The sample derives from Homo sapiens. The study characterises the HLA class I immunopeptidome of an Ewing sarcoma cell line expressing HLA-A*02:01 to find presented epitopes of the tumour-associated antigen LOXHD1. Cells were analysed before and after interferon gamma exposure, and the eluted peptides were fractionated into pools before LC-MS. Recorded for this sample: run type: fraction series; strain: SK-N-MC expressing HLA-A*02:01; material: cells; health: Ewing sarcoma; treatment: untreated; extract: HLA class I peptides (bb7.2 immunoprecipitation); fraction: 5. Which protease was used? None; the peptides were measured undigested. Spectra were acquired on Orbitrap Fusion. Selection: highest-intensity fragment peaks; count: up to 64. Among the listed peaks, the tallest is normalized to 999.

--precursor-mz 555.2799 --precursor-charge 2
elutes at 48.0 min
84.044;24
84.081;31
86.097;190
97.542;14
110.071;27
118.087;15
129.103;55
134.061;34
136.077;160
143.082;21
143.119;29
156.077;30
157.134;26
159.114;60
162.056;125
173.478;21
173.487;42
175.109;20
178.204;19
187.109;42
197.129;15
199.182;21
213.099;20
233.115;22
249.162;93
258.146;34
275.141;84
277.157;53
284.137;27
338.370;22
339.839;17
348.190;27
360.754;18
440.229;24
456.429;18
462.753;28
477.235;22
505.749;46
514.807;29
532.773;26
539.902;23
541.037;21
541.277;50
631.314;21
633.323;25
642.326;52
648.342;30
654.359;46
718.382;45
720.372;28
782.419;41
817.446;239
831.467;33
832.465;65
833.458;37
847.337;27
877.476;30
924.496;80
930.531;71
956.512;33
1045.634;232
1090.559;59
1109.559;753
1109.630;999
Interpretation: YLAERSIEE [0.55]; else other [0.45]
Observed mass: 1108.545 Da
Ion assignments:
m/z 84.044: E-H2O immonium
m/z 86.097: L/I immonium
m/z 136.077: Y immonium
m/z 249.162: a2
m/z 277.157: b2
m/z 348.190: b3
m/z 477.235: b4
m/z 720.372: b6
m/z 833.458: b7
m/z 1109.559: p